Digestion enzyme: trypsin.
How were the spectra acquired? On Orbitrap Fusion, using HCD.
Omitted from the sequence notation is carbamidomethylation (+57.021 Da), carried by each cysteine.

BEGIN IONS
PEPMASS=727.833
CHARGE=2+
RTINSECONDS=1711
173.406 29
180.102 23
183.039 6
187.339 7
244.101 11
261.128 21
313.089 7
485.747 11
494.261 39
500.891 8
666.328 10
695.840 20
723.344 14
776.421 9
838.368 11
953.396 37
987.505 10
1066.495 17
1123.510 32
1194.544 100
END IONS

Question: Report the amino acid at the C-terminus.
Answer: R, arginine.

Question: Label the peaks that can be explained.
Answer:
261.128,b2
666.328,y6
695.840,prec-64^2
723.344,y7
838.368,y8
953.396,y9
1066.495,y10
1123.510,y11
1194.544,y12

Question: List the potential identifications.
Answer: IM(ox)AGLDDGFSGEAR
Probability correct: 0.99

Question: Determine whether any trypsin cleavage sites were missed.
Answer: Count: 0.

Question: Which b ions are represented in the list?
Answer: b2.

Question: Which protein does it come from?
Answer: Energy-dependent translational throttle protein EttA (ettA, A0A0D8FU70), residues 62 to 75.